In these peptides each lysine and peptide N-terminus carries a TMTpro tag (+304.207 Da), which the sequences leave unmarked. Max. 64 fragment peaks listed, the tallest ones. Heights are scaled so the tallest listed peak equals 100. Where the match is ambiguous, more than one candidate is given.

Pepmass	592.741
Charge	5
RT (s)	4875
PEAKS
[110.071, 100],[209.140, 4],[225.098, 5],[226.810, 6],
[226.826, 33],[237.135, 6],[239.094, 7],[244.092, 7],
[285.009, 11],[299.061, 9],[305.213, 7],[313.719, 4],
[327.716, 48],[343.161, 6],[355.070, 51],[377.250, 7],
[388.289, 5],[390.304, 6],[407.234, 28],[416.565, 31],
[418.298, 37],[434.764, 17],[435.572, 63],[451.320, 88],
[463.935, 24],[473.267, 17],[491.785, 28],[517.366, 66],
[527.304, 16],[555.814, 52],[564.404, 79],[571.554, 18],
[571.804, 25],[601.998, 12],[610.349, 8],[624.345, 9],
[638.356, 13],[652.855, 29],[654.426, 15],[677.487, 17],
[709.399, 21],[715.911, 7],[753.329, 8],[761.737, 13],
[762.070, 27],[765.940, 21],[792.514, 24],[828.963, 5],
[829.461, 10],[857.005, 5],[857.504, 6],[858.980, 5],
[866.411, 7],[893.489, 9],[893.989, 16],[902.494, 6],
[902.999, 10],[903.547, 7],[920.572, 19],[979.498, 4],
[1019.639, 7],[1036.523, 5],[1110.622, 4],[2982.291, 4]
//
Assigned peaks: 451.320 = y1, 564.404 = y2, 677.487 = y3, 792.514 = y4, 920.572 = y5, 1019.639 = y6, 857.005 = y12(2+), 418.298 = b1, 517.366 = b2, 654.426 = b3, 327.716 = b3(2+), 377.250 = b4(2+), 434.764 = b5(2+), 491.785 = b6(2+), 527.304 = b7(2+), 1110.622 = b8, 555.814 = b8(2+), 624.345 = b9(2+), 416.565 = b9(3+), 652.855 = b10(2+), 435.572 = b10(3+), 709.399 = b11(2+), 473.267 = b11(3+), 765.940 = b12(2+), 858.980 = b13(2+), 902.494 = b14(2+), 601.998 = b14(3+), 761.737 = b18(3+), 903.547 = y5-17, 893.489 = b14-18(2+), 893.989 = b14-17(2+), 390.304 = a1, 209.140 = int VH-28, 225.098 = int SH, 237.135 = int VH, 244.092 = int QD, 343.161 = int VQD, 110.071 = immonium H, 305.213 = whole tag, 762.070 = b18(3+) 13C, 857.504 = y12(2+) 13C, 902.999 = b14(2+) 13C
Peptide call: IVHVDNAGHGLLWSHVQDILK (prob. 99%)
PTMs: only the fixed ones
Molecular formula: C123[13C]14H217N33[15N]4O35
Calculated monoisotopic mass: 2958.6689 Da
Bond coverage: 20 of 20
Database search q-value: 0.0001
Source protein: AMP-ligase (Bd3151, Q6MIK4)
Protein positions: 202-222
Species: Bdellovibrio bacteriovorus
Neutral mass: 2958.669 Da
Order not shown by the fragments: none

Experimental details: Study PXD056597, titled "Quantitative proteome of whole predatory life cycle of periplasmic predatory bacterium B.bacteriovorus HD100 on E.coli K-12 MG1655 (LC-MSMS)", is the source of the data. The sample material stems from Bdellovibrio bacteriovorus HD100. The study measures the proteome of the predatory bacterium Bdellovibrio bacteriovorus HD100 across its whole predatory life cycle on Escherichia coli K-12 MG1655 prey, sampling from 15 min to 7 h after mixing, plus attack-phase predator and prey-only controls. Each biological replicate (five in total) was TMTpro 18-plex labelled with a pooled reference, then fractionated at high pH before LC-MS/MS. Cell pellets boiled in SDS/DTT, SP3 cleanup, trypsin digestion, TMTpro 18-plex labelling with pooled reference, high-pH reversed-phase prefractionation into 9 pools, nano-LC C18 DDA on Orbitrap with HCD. Experimental condition: strain: HD100 and K-12 MG1655; material: cell pellet; genotype: wild type; medium: Ca/HEPES buffer. Enzyme used for proteolysis: trypsin. For these measurements the instrument was Orbitrap Fusion Lumos.